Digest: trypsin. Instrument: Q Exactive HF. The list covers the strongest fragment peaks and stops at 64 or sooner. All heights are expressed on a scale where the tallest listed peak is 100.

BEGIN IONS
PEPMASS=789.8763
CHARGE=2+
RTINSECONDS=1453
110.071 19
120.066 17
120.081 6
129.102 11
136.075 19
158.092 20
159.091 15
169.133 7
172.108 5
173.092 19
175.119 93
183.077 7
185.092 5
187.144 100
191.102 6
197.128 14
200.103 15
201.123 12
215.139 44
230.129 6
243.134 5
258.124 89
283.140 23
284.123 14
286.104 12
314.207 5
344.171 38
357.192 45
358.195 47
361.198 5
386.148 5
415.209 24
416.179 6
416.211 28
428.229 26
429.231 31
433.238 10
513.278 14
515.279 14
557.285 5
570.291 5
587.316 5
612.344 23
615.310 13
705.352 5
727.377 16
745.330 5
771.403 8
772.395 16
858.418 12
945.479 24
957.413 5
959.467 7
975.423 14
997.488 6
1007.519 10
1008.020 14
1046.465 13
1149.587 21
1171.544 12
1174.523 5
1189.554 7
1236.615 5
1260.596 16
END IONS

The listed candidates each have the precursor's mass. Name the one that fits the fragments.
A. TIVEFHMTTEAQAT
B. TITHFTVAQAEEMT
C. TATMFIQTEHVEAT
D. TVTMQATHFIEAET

(A)
Matched b and y ion counts: 9 for A, 2 for B, 3 for C and 2 for D.

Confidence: 0.99
Annotated peaks: 110.071 = Imm-H | 120.066 = y1 | 120.081 = Imm-F | 173.092 = y2-H2O | 187.144 = a2 | 191.102 = y2 | 197.128 = b2-H2O | 215.139 = b2 | 314.207 = b3 | 727.377 = b6 | 858.418 = b7 | 959.467 = b8 | 1171.544 = b10-H2O | 1189.554 = b10 | 1260.596 = b11